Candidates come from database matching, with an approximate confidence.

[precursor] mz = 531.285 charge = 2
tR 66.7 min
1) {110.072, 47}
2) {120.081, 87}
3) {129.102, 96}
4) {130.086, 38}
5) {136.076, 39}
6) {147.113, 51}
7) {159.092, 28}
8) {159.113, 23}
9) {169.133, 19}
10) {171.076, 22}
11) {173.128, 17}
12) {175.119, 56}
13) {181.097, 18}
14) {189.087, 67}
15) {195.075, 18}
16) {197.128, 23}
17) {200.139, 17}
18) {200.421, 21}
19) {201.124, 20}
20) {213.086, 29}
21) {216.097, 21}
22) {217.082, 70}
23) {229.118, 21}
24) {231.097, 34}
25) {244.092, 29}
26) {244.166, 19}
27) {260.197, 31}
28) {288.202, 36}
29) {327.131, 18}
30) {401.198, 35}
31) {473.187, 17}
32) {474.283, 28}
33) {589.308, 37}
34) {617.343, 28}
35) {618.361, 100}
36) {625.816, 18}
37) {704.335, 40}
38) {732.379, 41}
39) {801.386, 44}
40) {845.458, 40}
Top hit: [+57.0215]-ADTVPGLGFK, probability 0.25; or AD[+57.0215]TVPGLGFK, probability 0.10
Same sequence; the site is what is uncertain.
Explained peaks under the best match:
- 147.113: y1
- 618.361: y6
- 244.092: b2
- 129.102: y1-H2O
- 130.086: y1-NH3
- 327.131: b3-H2O
- 216.097: a2
- 120.081: immonium F

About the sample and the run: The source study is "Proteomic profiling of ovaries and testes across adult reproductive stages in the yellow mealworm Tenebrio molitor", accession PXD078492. Organism of origin: Tenebrio molitor. The study profiles the proteomes of adult yellow mealworm gonads to follow reproductive ageing. Ovaries and testes were taken from one eclosion cohort at 1, 20 and 50 days after eclosion: newly emerged adults, peak oviposition and post-peak. Recorded for this sample: material: ovary; time: 1 days post-eclosion. The peptides come from proteins digested with trypsin. Precursors were fragmented using HCD; instrument: Q Exactive HF.